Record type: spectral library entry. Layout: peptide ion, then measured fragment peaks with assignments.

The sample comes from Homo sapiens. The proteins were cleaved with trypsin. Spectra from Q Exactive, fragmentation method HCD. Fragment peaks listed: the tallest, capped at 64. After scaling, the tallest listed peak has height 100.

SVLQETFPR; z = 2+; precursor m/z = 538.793
mz:84.05 int:11.0 label:imm. E-H2O, mz:84.08 int:7.0, mz:86.10 int:99.1 label:imm. L/I, mz:87.06 int:8.0, mz:101.07 int:9.0 label:imm. Q, mz:110.07 int:7.8, mz:112.09 int:4.2 label:imm. R-NH3, mz:114.09 int:10.2, mz:115.09 int:5.3, mz:120.08 int:10.4 label:imm. F,
mz:129.10 int:7.3, mz:130.09 int:2.6, mz:131.12 int:15.5, mz:133.04 int:10.3, mz:136.08 int:8.0, mz:138.07 int:1.3, mz:140.08 int:1.9, mz:147.11 int:2.5, mz:157.13 int:1.8, mz:158.09 int:2.3 label:y1-NH3,
mz:159.09 int:5.6, mz:159.11 int:100.0 label:a2, mz:169.13 int:2.4, mz:175.12 int:18.4 label:y1, mz:185.13 int:1.6, mz:185.17 int:6.9, mz:187.11 int:40.1 label:b2, mz:187.12 int:2.0, mz:197.13 int:2.0, mz:201.13 int:2.5,
mz:210.03 int:1.6, mz:212.14 int:1.4, mz:225.13 int:5.0, mz:232.11 int:1.6, mz:239.11 int:1.5, mz:242.15 int:14.6 label:internal-LQ, mz:245.13 int:1.9 label:internal-FP, mz:245.17 int:1.5, mz:255.15 int:15.6 label:y2-NH3, mz:258.11 int:1.6 label:internal-QE,
mz:272.17 int:18.2 label:y2, mz:300.19 int:4.6 label:b3, mz:336.17 int:2.3, mz:338.18 int:2.0, mz:371.19 int:2.0 label:internal-LQE, mz:380.19 int:11.9 label:y6-H2O 2+, mz:407.25 int:2.1, mz:419.24 int:7.0 label:y3, mz:435.24 int:9.6, mz:445.78 int:1.6,
mz:445.84 int:3.7, mz:509.25 int:12.2, mz:520.29 int:19.5 label:y4, mz:534.30 int:7.2, mz:622.33 int:13.3, mz:631.33 int:2.0 label:y5-H2O, mz:649.33 int:34.2 label:y5, mz:721.40 int:2.1, mz:722.40 int:3.7, mz:730.42 int:1.9,
mz:759.38 int:4.4 label:y6-H2O, mz:760.37 int:14.9 label:y6-NH3, mz:777.40 int:26.6 label:y6, mz:890.48 int:23.6 label:y7
ID confidence: 99%

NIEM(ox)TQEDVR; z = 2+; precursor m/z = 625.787
mz:87.06 int:3.3 label:a1, mz:87.10 int:2.0, mz:88.04 int:6.5 label:imm. D, mz:94.31 int:2.0, mz:96.08 int:1.1, mz:98.02 int:1.0, mz:101.07 int:2.1 label:imm. Q, mz:102.06 int:5.6 label:imm. E, mz:136.08 int:1.0, mz:138.09 int:2.1,
mz:141.10 int:12.0, mz:142.10 int:1.1, mz:155.12 int:20.1, mz:158.09 int:2.3 label:y1-NH3, mz:167.08 int:3.8, mz:175.12 int:16.8 label:y1, mz:183.11 int:20.6, mz:195.08 int:3.6, mz:196.06 int:3.4, mz:200.14 int:100.0 label:a2,
mz:211.11 int:3.7 label:b2-NH3, mz:213.09 int:2.6, mz:215.14 int:1.9 label:internal-IE-CO, mz:228.13 int:17.1 label:b2, mz:230.11 int:2.0 label:internal-TQ, mz:243.13 int:2.7 label:internal-IE, mz:253.12 int:1.9, mz:257.16 int:2.7 label:y2-NH3, mz:259.07 int:7.0 label:internal-EM(ox)-H2O, mz:274.19 int:65.7 label:y2,
mz:277.09 int:3.1 label:internal-EM(ox), mz:296.12 int:1.2, mz:298.14 int:1.1, mz:323.12 int:2.4, mz:340.15 int:2.0 label:b3-NH3, mz:357.18 int:5.3 label:b3, mz:360.12 int:1.1, mz:389.21 int:6.9 label:y3, mz:445.47 int:1.3, mz:518.26 int:7.5 label:y4,
mz:519.25 int:1.2, mz:629.29 int:3.7 label:y5-NH3, mz:646.32 int:8.4 label:y5, mz:678.15 int:2.0, mz:727.13 int:2.9, mz:729.35 int:3.2 label:y6-H2O, mz:730.34 int:1.1 label:y6-NH3, mz:747.36 int:20.8 label:y6, mz:803.38 int:2.0, mz:812.38 int:1.1,
mz:830.40 int:14.6 label:y7-CH4SO, mz:873.40 int:3.1, mz:876.39 int:1.0 label:y7-H2O, mz:894.40 int:6.6 label:y7, mz:941.44 int:8.4, mz:959.44 int:30.8 label:y8-CH4SO, mz:1005.42 int:3.1 label:y8-H2O, mz:1023.44 int:12.9 label:y8, mz:1082.50 int:2.3, mz:1146.50 int:2.6
ID confidence: 99%

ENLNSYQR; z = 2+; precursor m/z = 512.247
mz:72.08 int:2.5, mz:74.06 int:2.7, mz:84.05 int:55.9 label:imm. E-H2O, mz:84.08 int:31.2, mz:86.10 int:100.0 label:imm. L/I, mz:87.06 int:7.5 label:imm. N, mz:88.04 int:5.1, mz:101.07 int:6.4 label:imm. Q, mz:102.06 int:26.3 label:a1, mz:110.07 int:2.5,
mz:112.09 int:6.4 label:imm. R-NH3, mz:116.07 int:2.3, mz:120.08 int:7.8, mz:129.07 int:3.0, mz:129.10 int:22.8, mz:136.08 int:11.7 label:imm. Y, mz:139.05 int:2.2, mz:147.11 int:2.9, mz:155.08 int:2.0, mz:157.06 int:4.8,
mz:158.09 int:3.3 label:y1-NH3, mz:166.05 int:2.2, mz:173.13 int:1.9, mz:175.12 int:45.4 label:y1, mz:175.13 int:2.3, mz:181.06 int:13.8, mz:183.11 int:5.8, mz:199.07 int:14.4, mz:200.14 int:6.8 label:internal-NL-CO, mz:202.08 int:2.7 label:internal-NS,
mz:209.06 int:10.4, mz:211.11 int:2.0, mz:216.10 int:8.6 label:a2, mz:221.13 int:13.1, mz:223.11 int:5.0, mz:226.08 int:35.9 label:b2-H2O, mz:227.07 int:5.7 label:b2-NH3, mz:228.14 int:4.7 label:internal-NL, mz:244.09 int:22.8 label:b2, mz:268.14 int:2.4,
mz:269.12 int:2.3, mz:285.17 int:2.1 label:y2-H2O, mz:286.15 int:21.3 label:y2-NH3, mz:292.13 int:3.0 label:internal-YQ, mz:294.14 int:18.9, mz:302.65 int:2.3, mz:303.18 int:18.8 label:y2, mz:311.17 int:9.4, mz:339.16 int:2.2 label:b3-H2O, mz:391.16 int:11.5,
mz:402.25 int:1.9, mz:453.71 int:5.4, mz:466.24 int:16.0 label:y3, mz:536.25 int:2.8 label:y4-NH3, mz:553.27 int:38.9 label:y4, mz:563.26 int:2.3, mz:649.30 int:2.3 label:y5-H2O, mz:650.29 int:19.0 label:y5-NH3, mz:667.32 int:45.4 label:y5, mz:763.37 int:3.0 label:y6-NH3,
mz:774.41 int:2.3, mz:780.40 int:17.1 label:y6, mz:793.38 int:3.1, mz:827.21 int:2.2
ID confidence: 99%

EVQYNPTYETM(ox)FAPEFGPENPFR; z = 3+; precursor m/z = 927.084
mz:197.13 int:4.5, mz:199.11 int:15.9 label:internal-PT, mz:201.12 int:8.2 label:a2, mz:211.11 int:9.1 label:b2-H2O, mz:214.15 int:3.0, mz:227.10 int:18.2 label:internal-PE, mz:228.13 int:5.5 label:internal-VQ, mz:229.12 int:3.5 label:b2, mz:242.15 int:3.6, mz:247.11 int:5.1,
mz:249.09 int:4.3 label:internal-TM(ox), mz:275.10 int:3.0 label:internal-YE-H2O, mz:278.11 int:4.6 label:internal-YN, mz:292.13 int:4.9 label:internal-QY, mz:293.11 int:3.0 label:internal-YE, mz:295.11 int:3.4 label:internal-M(ox)F, mz:339.17 int:26.0 label:b3-H2O, mz:356.19 int:3.3, mz:357.18 int:10.7 label:b3, mz:360.12 int:3.9,
mz:361.15 int:3.3, mz:374.17 int:4.4 label:internal-PEF, mz:376.15 int:4.5, mz:388.16 int:3.0, mz:389.15 int:5.0, mz:402.21 int:5.9 label:y3-NH3, mz:406.17 int:5.1 label:internal-QYN, mz:419.24 int:12.0 label:y3, mz:431.20 int:1.8 label:internal-PEFG, mz:440.15 int:5.4,
mz:474.24 int:3.2, mz:491.21 int:7.5 label:internal-PTYE, mz:502.23 int:5.0 label:b4-H2O, mz:516.26 int:1.9 label:y4-NH3, mz:520.24 int:2.0 label:b4, mz:533.29 int:12.7 label:y4, mz:574.25 int:6.8, mz:586.27 int:3.6, mz:592.26 int:3.0 label:internal-PTYET, mz:595.28 int:5.0 label:y10 2+,
mz:595.78 int:5.2 label:y10 2+ isotope, mz:604.27 int:4.4, mz:634.29 int:5.8 label:b5, mz:657.29 int:4.2 label:internal-PEFGPE, mz:679.41 int:3.9, mz:721.29 int:4.9, mz:739.30 int:4.0 label:internal-PTYETM(ox), mz:759.38 int:14.0 label:y6, mz:771.33 int:3.3, mz:816.40 int:25.8 label:y7,
mz:833.46 int:5.8, mz:963.47 int:26.1 label:y8, mz:1092.52 int:8.2 label:y9, mz:1093.51 int:4.3, mz:1118.58 int:7.5, mz:1119.58 int:11.8, mz:1172.53 int:4.1 label:y10-NH3, mz:1189.56 int:100.0 label:y10, mz:1231.67 int:3.0, mz:1232.67 int:5.9,
mz:1260.61 int:8.9 label:y11, mz:1333.73 int:3.4, mz:1334.71 int:4.3, mz:1407.67 int:4.0 label:y12
ID confidence: 99%

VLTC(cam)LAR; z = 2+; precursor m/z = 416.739
mz:60.05 int:1.3, mz:60.06 int:1.2, mz:66.91 int:1.0, mz:70.07 int:11.4, mz:72.08 int:100.0 label:imm. V, mz:74.06 int:6.6 label:imm. T, mz:84.05 int:8.0, mz:84.08 int:6.3, mz:86.10 int:90.0 label:imm. L/I, mz:101.07 int:4.9,
mz:102.06 int:1.6, mz:110.07 int:1.7, mz:112.09 int:3.9 label:imm. R-NH3, mz:115.09 int:1.3, mz:116.07 int:1.3, mz:119.08 int:2.3, mz:120.08 int:1.9, mz:127.05 int:1.9, mz:129.10 int:5.1, mz:130.09 int:1.4,
mz:133.04 int:1.1 label:imm. C(cam), mz:136.08 int:4.3, mz:147.11 int:1.5, mz:158.09 int:2.4 label:y1-NH3, mz:172.07 int:1.2, mz:173.13 int:1.2, mz:175.12 int:18.8 label:y1, mz:185.17 int:47.9 label:a2, mz:187.14 int:2.0 label:internal-LT-CO, mz:197.13 int:1.6 label:internal-LT-H2O,
mz:201.12 int:1.4, mz:213.16 int:9.1 label:b2, mz:215.14 int:2.0 label:internal-LT, mz:226.08 int:1.8, mz:240.10 int:1.2, mz:246.13 int:1.7, mz:246.16 int:5.7 label:y2, mz:262.09 int:5.8 label:internal-TC(cam), mz:284.16 int:3.8, mz:342.21 int:1.8 label:y3-NH3,
mz:358.20 int:2.3 label:y6-H2O 2+, mz:359.24 int:7.0 label:y3, mz:375.17 int:1.6 label:internal-LTC(cam), mz:421.26 int:5.7, mz:519.27 int:11.1 label:y4, mz:576.29 int:1.7, mz:603.29 int:1.4 label:y5-NH3, mz:620.32 int:27.5 label:y5, mz:630.30 int:2.1, mz:642.36 int:1.4,
mz:733.40 int:4.5 label:y6
ID confidence: 99%

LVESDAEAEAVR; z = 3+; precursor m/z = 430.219
mz:98.98 int:100.0, mz:101.07 int:3.7, mz:102.06 int:62.4 label:imm. E, mz:110.07 int:20.8, mz:112.09 int:4.6 label:imm. R-NH3, mz:116.07 int:4.6, mz:120.08 int:21.7, mz:126.06 int:4.1, mz:129.10 int:23.3, mz:130.05 int:5.2,
mz:130.09 int:10.7, mz:133.06 int:15.7, mz:136.08 int:31.5, mz:142.10 int:3.8, mz:143.12 int:24.0, mz:147.11 int:17.2, mz:155.08 int:10.9, mz:157.11 int:4.0 label:y1-H2O, mz:157.13 int:4.6, mz:158.09 int:17.5 label:y1-NH3,
mz:159.08 int:4.9, mz:163.05 int:5.1, mz:169.13 int:3.5, mz:171.11 int:8.7, mz:171.15 int:7.5, mz:173.09 int:16.0, mz:173.13 int:9.8, mz:175.12 int:68.3 label:y1, mz:181.06 int:5.0, mz:183.08 int:4.8,
mz:183.11 int:8.5, mz:185.17 int:41.9 label:a2, mz:187.07 int:4.6, mz:187.14 int:5.0, mz:199.07 int:4.5, mz:199.18 int:7.5, mz:201.09 int:25.3, mz:201.12 int:10.9, mz:208.95 int:26.7, mz:210.95 int:12.1,
mz:213.16 int:19.8 label:b2, mz:227.14 int:10.2, mz:228.14 int:3.9, mz:229.12 int:12.8, mz:233.17 int:3.5, mz:257.16 int:8.5 label:y2-NH3, mz:272.13 int:8.9 label:internal-AEA, mz:274.10 int:4.6 label:internal-SDA, mz:274.19 int:14.5 label:y2, mz:298.10 int:5.0,
mz:314.10 int:5.1 label:internal-ESD-H2O, mz:320.92 int:4.0, mz:332.11 int:4.6 label:internal-ESD, mz:345.22 int:43.9 label:y3, mz:359.03 int:8.7, mz:385.14 int:4.7, mz:451.78 int:4.0, mz:456.26 int:10.7 label:y4-H2O, mz:474.27 int:35.3 label:y4, mz:545.31 int:36.3 label:y5,
mz:656.34 int:9.4 label:y6-H2O, mz:674.34 int:9.5 label:y6, mz:688.40 int:4.9, mz:745.39 int:8.6 label:y7
ID confidence: 99%